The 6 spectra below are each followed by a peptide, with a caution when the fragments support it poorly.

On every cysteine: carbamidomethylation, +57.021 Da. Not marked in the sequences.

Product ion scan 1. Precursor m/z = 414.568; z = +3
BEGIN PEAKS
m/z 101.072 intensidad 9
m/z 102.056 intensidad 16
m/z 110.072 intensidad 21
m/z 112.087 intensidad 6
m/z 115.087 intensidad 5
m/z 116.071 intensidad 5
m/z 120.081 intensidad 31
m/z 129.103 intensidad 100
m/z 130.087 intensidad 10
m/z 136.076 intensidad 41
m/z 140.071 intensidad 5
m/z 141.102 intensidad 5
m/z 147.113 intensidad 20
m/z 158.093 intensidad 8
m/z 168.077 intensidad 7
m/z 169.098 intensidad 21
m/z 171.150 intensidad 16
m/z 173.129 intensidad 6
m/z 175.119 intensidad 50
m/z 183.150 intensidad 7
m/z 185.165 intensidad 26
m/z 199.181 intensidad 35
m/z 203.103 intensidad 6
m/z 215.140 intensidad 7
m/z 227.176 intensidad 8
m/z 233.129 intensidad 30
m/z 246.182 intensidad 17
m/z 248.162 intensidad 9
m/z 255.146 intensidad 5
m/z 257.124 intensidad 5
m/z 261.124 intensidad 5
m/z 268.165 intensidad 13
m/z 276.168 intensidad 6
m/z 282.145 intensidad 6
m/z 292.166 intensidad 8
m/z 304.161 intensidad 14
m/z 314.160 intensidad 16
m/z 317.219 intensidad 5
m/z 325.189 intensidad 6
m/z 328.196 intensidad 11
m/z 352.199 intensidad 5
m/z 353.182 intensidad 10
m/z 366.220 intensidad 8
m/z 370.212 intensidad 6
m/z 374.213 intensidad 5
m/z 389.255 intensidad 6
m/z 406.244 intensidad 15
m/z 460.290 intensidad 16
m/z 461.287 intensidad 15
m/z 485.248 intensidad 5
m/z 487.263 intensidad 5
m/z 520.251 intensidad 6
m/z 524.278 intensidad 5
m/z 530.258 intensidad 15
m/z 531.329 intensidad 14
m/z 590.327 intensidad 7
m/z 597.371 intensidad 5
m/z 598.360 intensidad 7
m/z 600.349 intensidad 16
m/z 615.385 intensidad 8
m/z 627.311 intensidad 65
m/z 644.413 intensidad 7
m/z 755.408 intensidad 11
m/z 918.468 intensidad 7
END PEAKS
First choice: ILPYKPPEER
Reliability: very high, 99%
Other candidates: none in contention
Peak annotations: 102.056 is E immonium | 112.087 is R-17 immonium | 136.076 is Y immonium | 158.093 is y1-17 | 175.119 is y1 | 199.181 is a2 | 227.176 is b2 | 304.161 is y2 | 314.160 is y5^2 | 530.258 is y4 | 597.371 is b5-18 | 598.360 is b5-17 | 615.385 is b5 | 627.311 is y5 | 755.408 is y6 | 918.468 is y7

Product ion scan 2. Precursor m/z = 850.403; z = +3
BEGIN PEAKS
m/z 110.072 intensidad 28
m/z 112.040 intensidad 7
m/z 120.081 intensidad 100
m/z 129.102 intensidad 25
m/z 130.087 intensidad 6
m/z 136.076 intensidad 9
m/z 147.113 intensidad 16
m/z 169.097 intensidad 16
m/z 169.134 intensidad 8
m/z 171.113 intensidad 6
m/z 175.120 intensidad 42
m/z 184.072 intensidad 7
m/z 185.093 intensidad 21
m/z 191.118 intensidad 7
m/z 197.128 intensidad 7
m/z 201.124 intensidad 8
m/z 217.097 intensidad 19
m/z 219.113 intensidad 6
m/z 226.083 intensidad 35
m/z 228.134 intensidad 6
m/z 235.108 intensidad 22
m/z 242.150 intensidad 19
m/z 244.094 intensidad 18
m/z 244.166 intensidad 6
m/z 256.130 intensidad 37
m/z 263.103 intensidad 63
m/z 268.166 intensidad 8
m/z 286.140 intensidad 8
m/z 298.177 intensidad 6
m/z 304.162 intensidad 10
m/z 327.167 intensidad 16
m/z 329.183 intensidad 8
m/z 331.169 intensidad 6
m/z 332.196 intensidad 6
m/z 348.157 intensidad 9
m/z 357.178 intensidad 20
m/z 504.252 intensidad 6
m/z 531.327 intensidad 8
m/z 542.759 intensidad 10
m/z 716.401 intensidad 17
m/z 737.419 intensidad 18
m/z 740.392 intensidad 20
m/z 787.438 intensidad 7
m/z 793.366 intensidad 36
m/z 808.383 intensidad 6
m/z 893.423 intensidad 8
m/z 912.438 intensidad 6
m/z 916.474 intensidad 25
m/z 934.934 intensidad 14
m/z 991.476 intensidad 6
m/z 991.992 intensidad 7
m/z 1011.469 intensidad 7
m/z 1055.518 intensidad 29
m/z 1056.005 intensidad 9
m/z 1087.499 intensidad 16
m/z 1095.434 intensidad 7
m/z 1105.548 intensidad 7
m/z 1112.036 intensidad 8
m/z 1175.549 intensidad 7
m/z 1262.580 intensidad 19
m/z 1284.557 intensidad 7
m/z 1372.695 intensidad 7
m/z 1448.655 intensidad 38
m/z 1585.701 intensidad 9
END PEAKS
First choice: FDLGALM(ox)SLHGESGSDEAGQKVER
Reliability: very high, 99%
Other candidates: none in contention
Peak annotations: 110.072 is H immonium | 120.081 is F immonium | 171.113 is internal LG | 175.120 is y1 | 201.124 is internal SL | 235.108 is a2 | 242.150 is internal LGA | 263.103 is b2 | 286.140 is internal DLG | 304.162 is y2 | 348.157 is internal LM(ox)S | 357.178 is internal DLGA | 504.252 is b5 | 531.327 is y4 | 716.401 is y6 | 787.438 is y7 | 793.366 is y15^2 | 893.423 is y17^2 | 916.474 is y8 | 1087.499 is y21^2 | 1175.549 is y11 | 1262.580 is y12 | 1448.655 is y14 | 1585.701 is y15

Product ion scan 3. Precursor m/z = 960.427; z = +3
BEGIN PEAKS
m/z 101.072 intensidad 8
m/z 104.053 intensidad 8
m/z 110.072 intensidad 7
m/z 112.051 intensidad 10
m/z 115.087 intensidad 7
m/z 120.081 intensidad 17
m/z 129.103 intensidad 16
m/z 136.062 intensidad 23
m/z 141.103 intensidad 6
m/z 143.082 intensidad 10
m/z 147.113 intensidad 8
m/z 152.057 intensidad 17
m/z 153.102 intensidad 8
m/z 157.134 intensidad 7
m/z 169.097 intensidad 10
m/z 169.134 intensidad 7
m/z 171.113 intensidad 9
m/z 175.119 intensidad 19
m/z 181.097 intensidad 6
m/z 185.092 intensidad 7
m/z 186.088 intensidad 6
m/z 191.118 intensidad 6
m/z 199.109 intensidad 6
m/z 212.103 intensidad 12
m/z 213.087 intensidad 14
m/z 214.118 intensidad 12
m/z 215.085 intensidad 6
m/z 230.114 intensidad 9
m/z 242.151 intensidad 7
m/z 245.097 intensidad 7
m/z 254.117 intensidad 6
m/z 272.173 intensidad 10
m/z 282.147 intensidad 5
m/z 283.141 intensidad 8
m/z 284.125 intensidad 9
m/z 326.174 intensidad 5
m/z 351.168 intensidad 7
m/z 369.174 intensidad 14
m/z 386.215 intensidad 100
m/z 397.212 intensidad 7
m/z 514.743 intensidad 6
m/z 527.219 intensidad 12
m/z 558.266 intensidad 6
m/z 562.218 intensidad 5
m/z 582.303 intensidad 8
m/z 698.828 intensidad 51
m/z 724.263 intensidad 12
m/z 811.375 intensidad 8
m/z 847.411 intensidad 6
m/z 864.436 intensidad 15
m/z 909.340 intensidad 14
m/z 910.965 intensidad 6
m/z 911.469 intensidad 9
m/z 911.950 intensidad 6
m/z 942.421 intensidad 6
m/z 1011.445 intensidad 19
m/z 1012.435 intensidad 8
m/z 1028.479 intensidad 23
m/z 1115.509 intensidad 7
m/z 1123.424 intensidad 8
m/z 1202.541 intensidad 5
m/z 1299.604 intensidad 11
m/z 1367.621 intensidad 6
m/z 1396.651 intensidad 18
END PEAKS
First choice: RADS(ph)DVGQMTLQTPPSSPGSSAAGDPNR
Reliability: high, 90%
Other candidates: none in contention
Peak annotations: 101.072 is Q immonium | 104.053 is M immonium | 115.087 is internal AA-28 | 143.082 is internal AA | 171.113 is internal TP-28 | 175.119 is y1 | 181.097 is internal TP-18 | 185.092 is internal PS | 186.088 is internal GQ | 199.109 is internal TP | 212.103 is internal PN | 213.087 is internal DP | 230.114 is internal QT | 242.151 is internal LQ | 282.147 is internal PPS | 386.215 is y3 | 514.743 is y11^2 | 527.219 is b5-98 | 558.266 is y5 | 562.218 is b10-18^2 | 698.828 is y15^2 | 724.263 is b6 | 811.375 is b8-98 | 909.340 is b8 | 942.421 is b9-98 | 1011.445 is y11-17 | 1028.479 is y11 | 1115.509 is y12 | 1123.424 is b10-18 | 1202.541 is y13 | 1299.604 is y14 | 1396.651 is y15

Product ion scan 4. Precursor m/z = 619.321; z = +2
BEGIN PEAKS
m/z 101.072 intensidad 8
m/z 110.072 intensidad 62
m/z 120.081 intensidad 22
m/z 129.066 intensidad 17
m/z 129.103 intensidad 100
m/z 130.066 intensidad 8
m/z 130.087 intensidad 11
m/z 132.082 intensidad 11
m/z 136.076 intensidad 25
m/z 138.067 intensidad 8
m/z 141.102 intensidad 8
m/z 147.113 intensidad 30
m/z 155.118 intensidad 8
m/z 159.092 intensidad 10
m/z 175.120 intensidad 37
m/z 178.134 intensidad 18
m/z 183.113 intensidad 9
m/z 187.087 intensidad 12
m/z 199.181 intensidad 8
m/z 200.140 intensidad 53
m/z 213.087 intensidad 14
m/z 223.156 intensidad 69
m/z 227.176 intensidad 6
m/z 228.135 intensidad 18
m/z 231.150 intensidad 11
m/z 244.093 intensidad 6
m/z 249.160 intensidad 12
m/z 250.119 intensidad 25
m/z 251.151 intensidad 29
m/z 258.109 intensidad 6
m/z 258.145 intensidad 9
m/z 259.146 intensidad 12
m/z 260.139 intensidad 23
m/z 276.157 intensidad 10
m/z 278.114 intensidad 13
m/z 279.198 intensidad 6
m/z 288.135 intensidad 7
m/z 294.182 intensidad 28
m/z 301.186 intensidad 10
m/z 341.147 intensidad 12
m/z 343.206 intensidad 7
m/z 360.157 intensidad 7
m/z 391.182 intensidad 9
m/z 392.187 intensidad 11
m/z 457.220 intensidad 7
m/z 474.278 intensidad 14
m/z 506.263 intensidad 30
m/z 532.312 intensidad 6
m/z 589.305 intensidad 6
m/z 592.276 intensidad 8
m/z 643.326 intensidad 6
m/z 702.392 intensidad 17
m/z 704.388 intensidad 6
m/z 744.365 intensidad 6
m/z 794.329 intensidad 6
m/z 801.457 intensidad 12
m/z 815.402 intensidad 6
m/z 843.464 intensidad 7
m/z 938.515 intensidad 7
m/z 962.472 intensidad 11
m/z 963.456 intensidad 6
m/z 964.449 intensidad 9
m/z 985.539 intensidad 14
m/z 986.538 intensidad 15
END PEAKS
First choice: KFFATHPDFK
Reliability: very high, 99%
Other candidates: none in contention
Peak annotations: 110.072 is H immonium | 120.081 is F immonium | 129.103 is y1-18 | 130.087 is y1-17 | 147.113 is y1 | 259.146 is b2-17 | 294.182 is y2 | 360.157 is internal PDF | 392.187 is y3-17 | 457.220 is internal FATH | 506.263 is y4 | 643.326 is y5 | 744.365 is y6 | 815.402 is y7 | 962.472 is y8

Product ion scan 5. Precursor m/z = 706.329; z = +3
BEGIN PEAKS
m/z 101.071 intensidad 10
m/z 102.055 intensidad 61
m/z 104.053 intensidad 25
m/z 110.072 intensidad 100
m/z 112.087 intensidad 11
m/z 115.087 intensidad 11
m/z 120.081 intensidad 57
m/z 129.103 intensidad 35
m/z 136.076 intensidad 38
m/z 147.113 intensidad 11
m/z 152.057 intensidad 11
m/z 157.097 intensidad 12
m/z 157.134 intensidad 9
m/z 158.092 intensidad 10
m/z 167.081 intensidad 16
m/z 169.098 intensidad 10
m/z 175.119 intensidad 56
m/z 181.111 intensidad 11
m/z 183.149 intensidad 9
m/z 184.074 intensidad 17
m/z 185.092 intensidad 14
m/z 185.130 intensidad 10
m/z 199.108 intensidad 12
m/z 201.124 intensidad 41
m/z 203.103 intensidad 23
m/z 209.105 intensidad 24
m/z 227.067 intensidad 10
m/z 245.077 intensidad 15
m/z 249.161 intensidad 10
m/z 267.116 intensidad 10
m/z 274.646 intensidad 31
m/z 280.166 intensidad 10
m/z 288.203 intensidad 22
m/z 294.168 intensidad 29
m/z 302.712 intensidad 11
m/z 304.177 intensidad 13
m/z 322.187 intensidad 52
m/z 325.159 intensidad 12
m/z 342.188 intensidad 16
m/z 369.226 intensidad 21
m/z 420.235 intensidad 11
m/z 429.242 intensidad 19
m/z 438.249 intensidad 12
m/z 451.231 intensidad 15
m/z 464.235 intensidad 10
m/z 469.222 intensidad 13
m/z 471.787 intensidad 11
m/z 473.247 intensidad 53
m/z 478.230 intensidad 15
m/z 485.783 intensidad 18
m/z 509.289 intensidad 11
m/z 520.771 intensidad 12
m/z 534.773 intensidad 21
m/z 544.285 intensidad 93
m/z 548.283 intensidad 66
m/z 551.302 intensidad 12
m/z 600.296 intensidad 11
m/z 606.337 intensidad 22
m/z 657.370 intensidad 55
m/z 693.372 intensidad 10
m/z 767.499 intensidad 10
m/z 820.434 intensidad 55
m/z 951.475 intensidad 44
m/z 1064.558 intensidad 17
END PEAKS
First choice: HRSKS(ph)PS(ph)LLMYLAGGRPS
Reliability: moderate, 65%
Other candidates: HRS(ph)KS(ph)PSLLMYLAGGRPS - very low, 25%; HRS(ph)KSPS(ph)LLMYLAGGRPS - very low, 5%
Peak annotations under the best match: 104.053 is M immonium | 110.072 is H immonium | 112.087 is R-17 immonium | 136.076 is Y immonium | 185.092 is y2-18 | 203.103 is y2 | 294.168 is b2 | 342.188 is internal AGGR | 473.247 is y5 | 478.230 is b8-98^2 | 534.773 is b9-98^2 | 544.285 is y6 | 600.296 is b10-98^2 | 657.370 is y7 | 820.434 is y8 | 951.475 is y9 | 1064.558 is y10

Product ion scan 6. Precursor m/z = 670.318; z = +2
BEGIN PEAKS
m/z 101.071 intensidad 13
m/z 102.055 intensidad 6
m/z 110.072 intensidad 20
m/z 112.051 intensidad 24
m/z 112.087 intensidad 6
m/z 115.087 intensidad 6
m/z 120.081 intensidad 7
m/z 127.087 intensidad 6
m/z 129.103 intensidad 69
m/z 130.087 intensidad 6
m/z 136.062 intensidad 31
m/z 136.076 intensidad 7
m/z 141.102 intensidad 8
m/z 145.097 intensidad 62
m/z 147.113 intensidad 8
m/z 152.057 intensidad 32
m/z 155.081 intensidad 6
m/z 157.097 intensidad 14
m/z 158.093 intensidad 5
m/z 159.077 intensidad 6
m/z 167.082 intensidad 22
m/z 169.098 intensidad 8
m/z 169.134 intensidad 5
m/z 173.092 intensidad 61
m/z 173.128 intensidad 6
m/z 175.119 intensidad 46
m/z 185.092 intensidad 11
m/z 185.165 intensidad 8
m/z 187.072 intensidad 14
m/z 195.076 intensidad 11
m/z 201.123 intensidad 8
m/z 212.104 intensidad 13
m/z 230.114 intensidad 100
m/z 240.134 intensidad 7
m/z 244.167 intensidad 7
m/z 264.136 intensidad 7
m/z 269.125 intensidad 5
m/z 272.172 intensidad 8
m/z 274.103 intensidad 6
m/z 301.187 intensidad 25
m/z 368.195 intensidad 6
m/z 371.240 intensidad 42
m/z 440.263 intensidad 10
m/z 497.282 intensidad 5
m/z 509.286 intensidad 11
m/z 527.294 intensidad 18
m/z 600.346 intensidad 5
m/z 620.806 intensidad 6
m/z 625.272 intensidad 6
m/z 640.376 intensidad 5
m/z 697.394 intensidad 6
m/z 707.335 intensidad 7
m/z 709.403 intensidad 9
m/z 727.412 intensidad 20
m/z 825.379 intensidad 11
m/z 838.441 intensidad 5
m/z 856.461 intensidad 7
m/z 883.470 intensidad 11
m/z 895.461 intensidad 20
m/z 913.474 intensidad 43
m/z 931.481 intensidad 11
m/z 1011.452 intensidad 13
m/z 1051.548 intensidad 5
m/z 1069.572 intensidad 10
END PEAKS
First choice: TAGVGESLSS(ph)PVR
Reliability: high, 95%
Other candidates: none in contention
Peak annotations: 102.055 is E immonium | 112.087 is R-17 immonium | 129.103 is internal GV-28 | 145.097 is a2 | 155.081 is b2-18 | 157.097 is internal GV | 158.093 is y1-17 | 159.077 is internal GE-28 | 173.092 is b2 | 173.128 is internal SL-28 | 175.119 is y1 | 187.072 is internal GE | 201.123 is internal SL | 212.104 is b3-18 | 230.114 is b3 | 274.103 is internal GES | 368.195 is b5-18 | 371.240 is y3 | 440.263 is y4-98 | 527.294 is y5-98 | 625.272 is y5 | 640.376 is y6-98 | 727.412 is y7-98 | 825.379 is y7 | 913.474 is y9-98 | 1011.452 is y9 | 1069.572 is y11-98

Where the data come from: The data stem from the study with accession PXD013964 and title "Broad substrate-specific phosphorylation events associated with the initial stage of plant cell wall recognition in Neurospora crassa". Biological source: Neurospora crassa. The digest was prepared with trypsin. The peptides were measured on Q Exactive.